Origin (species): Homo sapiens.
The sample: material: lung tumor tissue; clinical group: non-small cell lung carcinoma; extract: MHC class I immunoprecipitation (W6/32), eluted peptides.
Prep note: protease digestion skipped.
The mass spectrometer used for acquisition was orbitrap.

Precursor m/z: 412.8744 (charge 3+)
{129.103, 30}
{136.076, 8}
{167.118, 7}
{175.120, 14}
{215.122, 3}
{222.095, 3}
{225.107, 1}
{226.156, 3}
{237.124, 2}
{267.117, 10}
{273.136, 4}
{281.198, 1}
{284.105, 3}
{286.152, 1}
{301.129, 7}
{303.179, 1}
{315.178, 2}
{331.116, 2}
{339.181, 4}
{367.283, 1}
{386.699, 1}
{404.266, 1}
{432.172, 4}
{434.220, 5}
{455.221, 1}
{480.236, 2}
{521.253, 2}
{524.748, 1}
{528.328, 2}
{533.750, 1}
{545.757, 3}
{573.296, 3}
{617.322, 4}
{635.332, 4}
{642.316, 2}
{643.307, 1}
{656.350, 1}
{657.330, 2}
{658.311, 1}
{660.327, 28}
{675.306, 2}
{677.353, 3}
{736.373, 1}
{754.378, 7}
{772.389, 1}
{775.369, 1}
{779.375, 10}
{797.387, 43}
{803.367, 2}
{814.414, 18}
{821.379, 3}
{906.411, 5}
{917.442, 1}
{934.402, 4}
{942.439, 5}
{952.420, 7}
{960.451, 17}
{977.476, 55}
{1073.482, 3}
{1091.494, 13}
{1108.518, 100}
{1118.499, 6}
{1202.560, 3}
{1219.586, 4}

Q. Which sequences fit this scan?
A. {"KMYHSRMQR": "99%"}

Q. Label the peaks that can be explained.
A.
y1 175.120
y2 303.179
y3 434.220
y5 677.353
y5++ 339.181
y6 814.414
y7 977.476
y8 1108.518
y2-NH3 286.152
y4-NH3 573.296
y5-NH3 660.327
y6-NH3 797.387
y7-NH3 960.451
y7-H2O++ 480.236
y8-NH3 1091.494
y8-H2O++ 545.757
internal-YH-CO 273.136
internal-YH 301.129
internal-MYH 432.172
imm(Y) 136.076